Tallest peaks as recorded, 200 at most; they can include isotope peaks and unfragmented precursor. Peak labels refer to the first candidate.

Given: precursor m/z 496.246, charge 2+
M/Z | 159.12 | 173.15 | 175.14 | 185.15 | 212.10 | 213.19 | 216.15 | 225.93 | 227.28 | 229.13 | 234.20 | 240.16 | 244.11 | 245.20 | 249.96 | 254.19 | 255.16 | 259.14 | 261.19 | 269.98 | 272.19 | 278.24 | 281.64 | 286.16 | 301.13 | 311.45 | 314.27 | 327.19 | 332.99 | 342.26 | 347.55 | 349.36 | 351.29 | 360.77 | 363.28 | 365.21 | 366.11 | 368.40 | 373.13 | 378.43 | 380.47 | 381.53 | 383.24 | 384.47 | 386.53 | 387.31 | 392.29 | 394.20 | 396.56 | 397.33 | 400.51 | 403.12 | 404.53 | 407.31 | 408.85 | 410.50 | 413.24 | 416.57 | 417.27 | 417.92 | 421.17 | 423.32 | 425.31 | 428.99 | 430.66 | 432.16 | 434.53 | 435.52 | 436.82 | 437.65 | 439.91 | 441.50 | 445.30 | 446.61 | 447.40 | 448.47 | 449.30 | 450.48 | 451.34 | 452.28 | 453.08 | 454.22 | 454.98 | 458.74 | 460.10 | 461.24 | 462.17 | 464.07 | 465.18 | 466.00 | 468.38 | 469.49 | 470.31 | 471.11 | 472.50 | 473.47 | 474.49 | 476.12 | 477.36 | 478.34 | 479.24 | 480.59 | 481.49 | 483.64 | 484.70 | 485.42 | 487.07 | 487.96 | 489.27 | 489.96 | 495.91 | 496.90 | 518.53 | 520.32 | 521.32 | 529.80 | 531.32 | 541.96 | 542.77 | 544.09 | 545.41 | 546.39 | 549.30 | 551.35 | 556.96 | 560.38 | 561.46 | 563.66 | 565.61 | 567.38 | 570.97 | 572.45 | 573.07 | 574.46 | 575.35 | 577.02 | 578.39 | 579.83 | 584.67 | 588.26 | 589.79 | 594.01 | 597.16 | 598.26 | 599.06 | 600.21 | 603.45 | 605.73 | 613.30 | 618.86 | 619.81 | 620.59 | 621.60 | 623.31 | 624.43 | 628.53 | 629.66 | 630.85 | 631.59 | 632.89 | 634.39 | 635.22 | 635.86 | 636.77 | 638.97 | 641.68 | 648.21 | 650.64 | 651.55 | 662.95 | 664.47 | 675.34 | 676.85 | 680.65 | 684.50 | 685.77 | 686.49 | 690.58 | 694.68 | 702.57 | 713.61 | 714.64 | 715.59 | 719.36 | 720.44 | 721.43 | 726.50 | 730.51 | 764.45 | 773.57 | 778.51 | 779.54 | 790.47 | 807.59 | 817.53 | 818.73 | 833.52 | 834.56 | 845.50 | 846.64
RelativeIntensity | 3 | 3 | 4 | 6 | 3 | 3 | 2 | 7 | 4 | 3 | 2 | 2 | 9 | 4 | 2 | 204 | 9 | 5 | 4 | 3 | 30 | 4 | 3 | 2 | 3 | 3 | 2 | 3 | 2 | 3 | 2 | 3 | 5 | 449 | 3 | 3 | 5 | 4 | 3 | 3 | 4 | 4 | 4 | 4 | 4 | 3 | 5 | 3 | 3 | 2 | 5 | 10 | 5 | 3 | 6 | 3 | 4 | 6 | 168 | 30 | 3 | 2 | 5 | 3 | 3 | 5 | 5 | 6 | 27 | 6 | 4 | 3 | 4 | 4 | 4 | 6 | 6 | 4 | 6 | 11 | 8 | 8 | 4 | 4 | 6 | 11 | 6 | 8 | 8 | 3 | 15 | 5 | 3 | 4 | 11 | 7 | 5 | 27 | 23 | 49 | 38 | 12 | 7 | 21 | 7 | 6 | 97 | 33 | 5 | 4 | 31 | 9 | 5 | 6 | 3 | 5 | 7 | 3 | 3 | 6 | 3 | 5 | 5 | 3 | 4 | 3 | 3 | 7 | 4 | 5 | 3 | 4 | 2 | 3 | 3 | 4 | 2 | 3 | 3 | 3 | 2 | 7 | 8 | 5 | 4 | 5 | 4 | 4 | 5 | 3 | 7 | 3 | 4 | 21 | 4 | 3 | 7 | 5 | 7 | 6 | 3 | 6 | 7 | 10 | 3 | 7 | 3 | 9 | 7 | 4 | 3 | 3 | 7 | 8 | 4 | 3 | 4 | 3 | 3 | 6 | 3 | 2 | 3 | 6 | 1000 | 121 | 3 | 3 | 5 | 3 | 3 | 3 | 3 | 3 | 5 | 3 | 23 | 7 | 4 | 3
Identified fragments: 476.12 y4, 623.31 y5 +F, 720.44 y6 +P, 360.77 y6++, 833.52 y7 +I, 417.27 y7++, 254.19 b3-H2O, 487.07 precursor-H2O++, 624.43 y5 iso1, 721.43 y6 iso1, 834.56 y7 iso1
Top hit: ASIPFDADR (99%)
PTMs: none
Formula: C43H66N12O15
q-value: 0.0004
From protein: 3-oxoacyl-[acyl-carrier-protein] synthase 2 (SAMN02745229_03178, A0A1M6BL05)
Observed mass: 990.477 Da
Residues whose order the peaks leave open: A1-S2, D6-R9

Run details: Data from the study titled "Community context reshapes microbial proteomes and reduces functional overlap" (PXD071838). Proteolysis was carried out with trypsin. Spectra were acquired by CID fragmentation. Low-resolution MS/MS; allow 0.5 m/z on fragment masses.